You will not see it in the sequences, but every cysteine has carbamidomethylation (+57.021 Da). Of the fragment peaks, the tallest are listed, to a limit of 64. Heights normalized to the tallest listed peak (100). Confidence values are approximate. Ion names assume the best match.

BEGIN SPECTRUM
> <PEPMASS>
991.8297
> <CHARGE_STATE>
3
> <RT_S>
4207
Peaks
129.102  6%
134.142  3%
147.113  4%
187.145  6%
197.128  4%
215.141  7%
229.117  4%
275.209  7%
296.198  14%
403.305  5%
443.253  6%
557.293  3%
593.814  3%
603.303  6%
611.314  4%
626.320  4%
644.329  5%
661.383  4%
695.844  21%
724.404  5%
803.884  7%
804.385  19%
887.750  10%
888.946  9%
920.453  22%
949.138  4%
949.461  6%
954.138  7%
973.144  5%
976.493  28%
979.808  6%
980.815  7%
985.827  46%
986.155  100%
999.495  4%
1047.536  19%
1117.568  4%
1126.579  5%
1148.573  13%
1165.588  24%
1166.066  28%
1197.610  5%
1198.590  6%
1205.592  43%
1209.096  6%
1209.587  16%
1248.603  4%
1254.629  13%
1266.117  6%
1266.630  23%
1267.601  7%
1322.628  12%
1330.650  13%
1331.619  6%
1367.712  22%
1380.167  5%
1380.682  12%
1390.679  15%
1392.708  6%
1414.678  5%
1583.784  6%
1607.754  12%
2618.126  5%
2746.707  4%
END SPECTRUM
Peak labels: y1 +K at 147.113; y2 +K at 275.209; y3 +K at 403.305; y5 +EE at 661.383; y8 +GEE at 976.493; y9 +A at 1047.536; y10 +T at 1148.573; y11 +G at 1205.592; y11 2+ at 603.303; y13 +GQ at 1390.679; y13 2+ at 695.844; y15 2+ +SE at 803.884; y17 2+ +GI at 888.946; y22 2+ at 1165.588; y23 2+ +S at 1209.096; y24 2+ +N at 1266.117; y25 2+ +E at 1330.650; y26 2+ +V at 1380.167; y26 3+ at 920.453; y27 3+ +T at 954.138; b2 +LT at 215.141; b4 +VE at 443.253; b5 +N at 557.293; b6 +S at 644.329; b10 at 1126.579; b11 +A at 1197.610; b12 +G at 1254.629; b13 +I at 1367.712; b15 +SE at 1583.784; b20 2+ at 999.495; y1-H2O at 129.102; b2-H2O at 197.128; b3-H2O at 296.198; b6-H2O at 626.320; a2 at 187.145; p-H2O 3+ at 985.827; p-NH3 3+ at 986.155; VE internal at 229.117; PKQEAG internal at 611.314
Peptide: LTVENSPKQEAGISEGQGTAGEEEEKKK 99%
Mods: none
Formula: C123H205N35O50
Calculated mass: 2972.4575 Da
Precursor mass error: +3.3 ppm
Taxon: Homo sapiens

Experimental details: Organism(s): Homo sapiens. Precursor fragmentation: HCD.